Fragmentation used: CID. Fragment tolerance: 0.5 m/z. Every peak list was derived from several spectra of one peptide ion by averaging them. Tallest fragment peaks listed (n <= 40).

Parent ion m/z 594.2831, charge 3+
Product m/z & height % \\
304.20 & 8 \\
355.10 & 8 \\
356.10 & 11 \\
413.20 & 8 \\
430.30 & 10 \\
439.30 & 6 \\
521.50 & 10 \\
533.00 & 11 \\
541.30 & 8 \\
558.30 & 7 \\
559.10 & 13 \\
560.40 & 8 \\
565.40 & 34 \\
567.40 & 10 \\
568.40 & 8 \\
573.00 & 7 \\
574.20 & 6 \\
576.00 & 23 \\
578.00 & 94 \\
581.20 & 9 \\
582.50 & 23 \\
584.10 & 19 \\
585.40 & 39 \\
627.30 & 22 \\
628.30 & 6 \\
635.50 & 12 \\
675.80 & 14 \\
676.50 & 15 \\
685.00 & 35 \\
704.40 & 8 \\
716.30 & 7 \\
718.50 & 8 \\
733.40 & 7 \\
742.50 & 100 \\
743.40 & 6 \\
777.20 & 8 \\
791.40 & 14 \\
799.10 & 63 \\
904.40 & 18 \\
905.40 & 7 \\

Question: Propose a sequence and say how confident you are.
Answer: SPIDVDLHLDNEEER
Confidence in the match: 99%

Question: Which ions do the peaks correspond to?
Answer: y2 (304.20); b4 (413.20); b8-H2O++ (430.30); b8++ (439.30); y8++ (521.50); y13+++ (533.00); y14+++ (565.40); y9++ (578.00); b6 (627.30); b6 13C (628.30); y10++ (635.50); y11-H2O++ (675.80); y11++ (685.00); y12-H2O++ (733.40); y12++ (742.50); y6 (791.40); y13++ (799.10); y7 (904.40); y7 13C (905.40)

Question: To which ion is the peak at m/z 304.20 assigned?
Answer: You are looking at y2 at m/z 304.20, which corresponds to the last 2 residues (ER), charge 1+.